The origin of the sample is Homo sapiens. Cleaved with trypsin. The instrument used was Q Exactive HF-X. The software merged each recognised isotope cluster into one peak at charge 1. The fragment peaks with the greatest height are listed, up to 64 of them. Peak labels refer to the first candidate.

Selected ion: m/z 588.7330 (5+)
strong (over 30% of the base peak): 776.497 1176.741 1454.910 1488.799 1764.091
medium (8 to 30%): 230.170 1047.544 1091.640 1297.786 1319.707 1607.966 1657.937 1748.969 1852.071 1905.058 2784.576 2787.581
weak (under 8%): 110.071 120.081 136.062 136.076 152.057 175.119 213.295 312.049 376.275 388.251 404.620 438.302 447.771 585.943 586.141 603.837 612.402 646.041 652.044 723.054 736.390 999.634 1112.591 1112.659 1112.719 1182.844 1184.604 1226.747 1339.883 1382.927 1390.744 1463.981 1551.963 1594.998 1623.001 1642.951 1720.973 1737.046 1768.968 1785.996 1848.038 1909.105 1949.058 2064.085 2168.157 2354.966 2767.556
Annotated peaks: Imm-H at 110.071 | tag ion at 230.170 | y1 at 376.275 | y4 at 999.634 | b7 at 1047.544 | y5 at 1112.719 | b8 at 1184.604 | y10 at 1642.951
Best candidate: (+229.16)-RMESSINHISQTVDIHK(+229.16)EK(+229.16)
How sure: 90%
Competing matches: none in contention
PTMs: a TMT 6/10/11-plex tag on the N-terminus, a TMT 6/10/11-plex tag on K17 and a TMT 6/10/11-plex tag on K19
Formula: C118[13C]12H218N33[15N]3O38S
Theoretical neutral mass: 2938.6267 Da
Mass error: +0.6 ppm
Precursor neutral mass: 2938.629 Da
Order not fixed by the main ion series: R1-N7, S10-D14, H16-E18